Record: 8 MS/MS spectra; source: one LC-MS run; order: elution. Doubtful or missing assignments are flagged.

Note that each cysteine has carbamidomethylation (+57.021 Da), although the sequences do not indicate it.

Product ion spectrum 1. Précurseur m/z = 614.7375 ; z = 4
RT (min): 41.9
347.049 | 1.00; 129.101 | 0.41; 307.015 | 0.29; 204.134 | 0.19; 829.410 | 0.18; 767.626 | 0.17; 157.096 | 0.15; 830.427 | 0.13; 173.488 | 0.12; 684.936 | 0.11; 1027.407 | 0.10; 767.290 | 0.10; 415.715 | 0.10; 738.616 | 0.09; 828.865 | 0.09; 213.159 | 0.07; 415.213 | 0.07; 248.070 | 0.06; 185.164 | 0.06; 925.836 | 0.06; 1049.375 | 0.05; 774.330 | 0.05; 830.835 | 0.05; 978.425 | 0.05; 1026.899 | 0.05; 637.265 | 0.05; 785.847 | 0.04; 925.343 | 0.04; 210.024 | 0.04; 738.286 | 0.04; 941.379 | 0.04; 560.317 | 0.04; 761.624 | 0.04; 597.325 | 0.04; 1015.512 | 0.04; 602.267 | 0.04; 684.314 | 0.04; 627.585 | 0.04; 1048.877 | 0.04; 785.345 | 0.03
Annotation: 129.101 = a2, 204.134 = y2, 767.626 = y20+++ iso1, 157.096 = b2, 684.936 = y18+++, 1027.407 = y18++ iso1, 767.290 = y20+++, 738.616 = y19+++ iso1, 774.330 = y7, 830.835 = y14++, 978.425 = y9, 1026.899 = y18++, 637.265 = y6, 738.286 = y19+++, 602.267 = y11++, 627.585 = y16+++
Rank 1: GVSCGDGYHCCPQGFHCSADGK
Confidence in the match: probable

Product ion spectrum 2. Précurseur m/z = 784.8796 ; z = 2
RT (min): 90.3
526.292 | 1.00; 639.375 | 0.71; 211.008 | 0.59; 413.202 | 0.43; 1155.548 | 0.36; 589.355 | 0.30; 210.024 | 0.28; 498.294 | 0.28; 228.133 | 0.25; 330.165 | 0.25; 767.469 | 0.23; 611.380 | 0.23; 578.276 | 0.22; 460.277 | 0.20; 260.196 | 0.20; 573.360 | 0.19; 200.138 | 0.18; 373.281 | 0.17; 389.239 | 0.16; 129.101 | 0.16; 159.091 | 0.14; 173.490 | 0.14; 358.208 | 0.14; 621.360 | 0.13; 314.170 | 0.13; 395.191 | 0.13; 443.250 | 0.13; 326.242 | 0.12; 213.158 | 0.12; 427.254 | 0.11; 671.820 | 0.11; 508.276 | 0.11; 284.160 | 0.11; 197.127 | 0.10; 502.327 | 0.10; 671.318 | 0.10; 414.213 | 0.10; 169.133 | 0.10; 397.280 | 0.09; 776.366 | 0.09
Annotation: 1155.548 = y11, 228.133 = b2, 578.276 = y11++, 200.138 = a2, 129.101 = y1-H2O, 159.091 = imm W, 358.208 = y3, 671.820 = y12++ iso1, 671.318 = y12++, 414.213 = b3, 776.366 = y7
Rank 1: QVWPGPQMDTAPNK
Confidence in the match: probable

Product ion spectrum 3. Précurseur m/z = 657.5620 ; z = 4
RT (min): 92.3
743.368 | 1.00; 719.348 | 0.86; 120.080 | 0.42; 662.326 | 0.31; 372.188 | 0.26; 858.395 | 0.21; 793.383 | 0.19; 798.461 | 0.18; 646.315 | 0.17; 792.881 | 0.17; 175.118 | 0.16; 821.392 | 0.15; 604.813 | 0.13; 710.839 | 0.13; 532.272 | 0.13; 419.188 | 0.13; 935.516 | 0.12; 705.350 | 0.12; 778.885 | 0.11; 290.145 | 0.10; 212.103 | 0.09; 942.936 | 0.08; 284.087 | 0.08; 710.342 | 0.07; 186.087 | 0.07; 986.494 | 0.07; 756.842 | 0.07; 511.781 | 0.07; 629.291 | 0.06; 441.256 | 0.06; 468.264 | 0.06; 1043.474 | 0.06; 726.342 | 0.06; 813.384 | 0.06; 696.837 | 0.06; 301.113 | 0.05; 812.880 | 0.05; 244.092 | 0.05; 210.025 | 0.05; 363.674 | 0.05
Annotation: 743.368 = y6, 719.348 = b13++, 120.080 = imm F, 662.326 = b12++, 372.188 = y6++, 858.395 = y7, 793.383 = b14++ iso1, 798.461 = b7, 646.315 = y5, 792.881 = b14++, 175.118 = y1, 821.392 = b15++, 604.813 = b11++, 710.839 = b13-NH3++, 532.272 = y4, 419.188 = y3, 935.516 = b8, 290.145 = y2, 212.103 = internal PN, 942.936 = b17++, 710.342 = b13-H2O++, 186.087 = internal GQ, 511.781 = b9++, 629.291 = y5-NH3, 441.256 = b4, 468.264 = b8++, 1043.474 = y9, 726.342 = y6-NH3, 813.384 = b15-NH3++ iso1, 301.113 = internal GQD, 812.880 = b15-NH3++, 244.092 = internal QD, 363.674 = y6-NH3++
Rank 1: GNLRPFIHSADDNFGQDPNIEDR
Confidence in the match: secure

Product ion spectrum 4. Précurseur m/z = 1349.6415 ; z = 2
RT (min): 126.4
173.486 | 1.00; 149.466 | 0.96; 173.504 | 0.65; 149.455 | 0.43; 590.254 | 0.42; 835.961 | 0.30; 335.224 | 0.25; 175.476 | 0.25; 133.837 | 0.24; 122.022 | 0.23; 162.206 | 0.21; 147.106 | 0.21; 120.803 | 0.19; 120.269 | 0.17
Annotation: 590.254 = y5
Rank 1: VEGELKGPEVDVDVGDIDIECPEGK
Confidence in the match: uncertain

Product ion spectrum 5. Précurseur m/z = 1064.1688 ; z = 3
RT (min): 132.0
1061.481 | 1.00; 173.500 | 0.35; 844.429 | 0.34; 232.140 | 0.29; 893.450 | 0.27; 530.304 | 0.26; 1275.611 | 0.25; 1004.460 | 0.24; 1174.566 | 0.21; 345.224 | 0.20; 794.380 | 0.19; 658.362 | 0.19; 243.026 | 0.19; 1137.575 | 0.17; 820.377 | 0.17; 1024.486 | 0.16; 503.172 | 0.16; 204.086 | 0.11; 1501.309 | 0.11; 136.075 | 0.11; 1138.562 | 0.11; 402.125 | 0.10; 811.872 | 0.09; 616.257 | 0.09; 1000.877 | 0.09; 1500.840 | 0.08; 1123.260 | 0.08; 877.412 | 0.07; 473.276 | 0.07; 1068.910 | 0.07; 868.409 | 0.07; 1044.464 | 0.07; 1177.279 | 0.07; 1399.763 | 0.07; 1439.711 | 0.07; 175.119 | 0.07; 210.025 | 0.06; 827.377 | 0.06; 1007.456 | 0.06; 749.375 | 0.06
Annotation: 1061.481 = y10, 844.429 = y8, 232.140 = y2, 893.450 = b9, 530.304 = y5, 1275.611 = y12, 1004.460 = y9, 1174.566 = y11, 345.224 = y3, 794.380 = b8, 658.362 = y6, 1137.575 = b11, 820.377 = b16++, 1024.486 = b10, 136.075 = imm Y, 402.125 = internal NDGD, 868.409 = b17-NH3++, 1044.464 = y10-NH3, 175.119 = y1, 1007.456 = b10-NH3
Rank 1: VASGNDHLVMLTNDGDLYTLGCGEQGQLGR
Confidence in the match: secure

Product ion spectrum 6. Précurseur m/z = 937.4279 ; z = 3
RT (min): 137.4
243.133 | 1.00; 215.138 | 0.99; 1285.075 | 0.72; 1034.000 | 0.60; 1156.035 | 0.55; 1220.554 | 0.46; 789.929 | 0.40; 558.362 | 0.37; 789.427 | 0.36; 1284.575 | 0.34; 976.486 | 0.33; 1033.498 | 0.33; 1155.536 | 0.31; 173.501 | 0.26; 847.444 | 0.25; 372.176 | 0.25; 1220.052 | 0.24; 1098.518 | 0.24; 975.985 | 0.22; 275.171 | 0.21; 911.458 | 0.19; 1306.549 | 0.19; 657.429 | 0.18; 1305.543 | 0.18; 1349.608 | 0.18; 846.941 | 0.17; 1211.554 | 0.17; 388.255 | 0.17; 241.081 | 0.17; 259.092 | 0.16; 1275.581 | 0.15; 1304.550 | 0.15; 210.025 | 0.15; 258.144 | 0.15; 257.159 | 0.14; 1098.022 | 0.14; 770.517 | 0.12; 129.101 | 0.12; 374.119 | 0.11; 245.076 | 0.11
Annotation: 243.133 = b2, 215.138 = a2, 1285.075 = y22++ iso1, 1034.000 = y18++ iso1, 1156.035 = y20++ iso1, 1220.554 = y21++ iso1, 789.929 = y14++ iso1, 558.362 = y5, 789.427 = y14++, 1284.575 = y22++, 976.486 = y17++ iso1, 1033.498 = y18++, 1155.536 = y20++, 847.444 = y15++ iso1, 372.176 = b3, 1220.052 = y21++, 1098.518 = y19++ iso1, 975.985 = y17++, 275.171 = y2, 911.458 = y16++, 657.429 = y6, 846.941 = y15++, 388.255 = y3, 241.081 = internal EE-H2O, 259.092 = internal EE, 258.144 = y2-NH3, 257.159 = y2-H2O, 1098.022 = y19++, 770.517 = y7, 129.101 = y1-H2O, 374.119 = internal EED, 245.076 = internal ED
Rank 1: LEEEDEDEEDGERGCTFLVGLIQK
Confidence in the match: secure

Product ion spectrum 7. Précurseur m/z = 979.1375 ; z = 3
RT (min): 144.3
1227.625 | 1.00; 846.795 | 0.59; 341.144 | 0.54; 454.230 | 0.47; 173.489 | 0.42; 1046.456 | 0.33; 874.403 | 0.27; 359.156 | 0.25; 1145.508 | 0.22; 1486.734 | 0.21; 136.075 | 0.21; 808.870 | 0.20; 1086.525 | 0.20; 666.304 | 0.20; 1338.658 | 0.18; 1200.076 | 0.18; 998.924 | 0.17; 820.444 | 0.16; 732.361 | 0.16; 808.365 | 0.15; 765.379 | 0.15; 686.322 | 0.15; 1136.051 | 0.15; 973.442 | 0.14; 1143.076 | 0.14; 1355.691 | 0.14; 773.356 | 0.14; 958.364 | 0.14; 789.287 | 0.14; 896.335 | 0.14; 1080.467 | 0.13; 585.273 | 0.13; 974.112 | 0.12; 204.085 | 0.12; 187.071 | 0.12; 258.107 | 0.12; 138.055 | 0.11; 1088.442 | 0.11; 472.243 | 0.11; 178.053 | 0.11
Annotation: 808.870 = y15++ iso1, 666.304 = b5, 732.361 = y7, 808.365 = y15++, 765.379 = b6, 973.442 = precursor-NH3+++
Rank 1: [+42.0106]-MNLHQVLTGAVNPGDHCFAVGSVGEQR
Confidence in the match: uncertain

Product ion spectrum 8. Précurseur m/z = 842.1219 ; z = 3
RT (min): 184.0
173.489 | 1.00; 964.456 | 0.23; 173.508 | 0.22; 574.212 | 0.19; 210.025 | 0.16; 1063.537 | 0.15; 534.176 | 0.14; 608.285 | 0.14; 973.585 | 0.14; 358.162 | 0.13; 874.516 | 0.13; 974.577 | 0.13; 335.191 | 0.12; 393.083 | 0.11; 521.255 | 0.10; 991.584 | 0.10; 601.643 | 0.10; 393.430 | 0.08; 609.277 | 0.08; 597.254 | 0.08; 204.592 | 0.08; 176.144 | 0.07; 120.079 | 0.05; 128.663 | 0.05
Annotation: 964.456 = y9, 1063.537 = y10, 608.285 = y6, 973.585 = b9-H2O, 358.162 = internal LED, 874.516 = b8-H2O, 974.577 = b9-NH3, 335.191 = y3, 521.255 = y5, 991.584 = b9
Rank 1: VIIHQTLSVLEDIVENISGESTK
Confidence in the match: probable

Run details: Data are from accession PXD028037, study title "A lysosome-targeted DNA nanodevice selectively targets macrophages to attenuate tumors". The sample analysed here came from Mus musculus. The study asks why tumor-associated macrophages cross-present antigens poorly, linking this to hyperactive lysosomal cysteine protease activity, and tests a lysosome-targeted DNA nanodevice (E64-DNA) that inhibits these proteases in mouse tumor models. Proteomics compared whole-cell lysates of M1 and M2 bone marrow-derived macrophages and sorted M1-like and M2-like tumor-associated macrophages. Enzyme: trypsin. The instrument was Orbitrap Fusion Lumos, and the fragmentation method was HCD.